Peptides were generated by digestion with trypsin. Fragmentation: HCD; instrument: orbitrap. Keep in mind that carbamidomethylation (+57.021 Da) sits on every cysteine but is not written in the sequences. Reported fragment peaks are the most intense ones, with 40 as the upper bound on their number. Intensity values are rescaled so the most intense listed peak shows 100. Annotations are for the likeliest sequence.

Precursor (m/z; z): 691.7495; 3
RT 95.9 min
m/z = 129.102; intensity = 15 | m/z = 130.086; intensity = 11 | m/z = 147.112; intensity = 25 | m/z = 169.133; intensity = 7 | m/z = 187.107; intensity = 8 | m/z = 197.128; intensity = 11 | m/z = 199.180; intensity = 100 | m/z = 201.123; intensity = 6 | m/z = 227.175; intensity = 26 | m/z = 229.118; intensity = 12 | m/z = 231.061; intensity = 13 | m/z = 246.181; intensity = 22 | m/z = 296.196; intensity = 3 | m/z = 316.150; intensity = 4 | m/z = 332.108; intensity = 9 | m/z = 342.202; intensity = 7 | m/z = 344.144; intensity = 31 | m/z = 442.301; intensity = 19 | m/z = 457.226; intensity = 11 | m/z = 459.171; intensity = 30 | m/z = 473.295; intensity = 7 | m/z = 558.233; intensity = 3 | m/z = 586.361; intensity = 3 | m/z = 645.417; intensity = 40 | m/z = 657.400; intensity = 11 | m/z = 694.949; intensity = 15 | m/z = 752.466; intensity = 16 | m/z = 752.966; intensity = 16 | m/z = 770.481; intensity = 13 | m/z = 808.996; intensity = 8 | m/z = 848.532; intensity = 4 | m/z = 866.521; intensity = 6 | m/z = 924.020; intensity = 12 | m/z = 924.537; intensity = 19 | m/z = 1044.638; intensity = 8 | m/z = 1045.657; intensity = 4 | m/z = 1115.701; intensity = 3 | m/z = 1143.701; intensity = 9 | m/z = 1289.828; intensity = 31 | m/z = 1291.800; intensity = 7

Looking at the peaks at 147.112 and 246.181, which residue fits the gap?
With a residue mass of 99.068, valine (V) matches the gap of 99.069.

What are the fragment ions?
199.180: a2
645.417: y12++
1289.828: y12
344.144: int(LDD)
459.171: int(DDLD)
227.175: b2
147.112: y1
246.181: y2
442.301: y4
752.966: y14++ isotope
752.466: y14++
694.949: y13++
129.102: y1-H2O
231.061: int(DD)
229.118: int(LD)
130.086: y1-NH3
457.226: b4
197.128: int(VP)
808.996: y15++
187.107: int(VS)
169.133: int(VP-CO)
342.202: b3
201.123: int(LD-CO)
866.521: y16++
296.196: int(VPV)

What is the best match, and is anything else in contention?
- LLDDLDVPVSVRPVLPVVK	99%

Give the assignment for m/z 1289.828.
The peak at m/z 1289.828 is assigned to y12, which represents the last 12 residues (PVSVRPVLPVVK), charge 1+.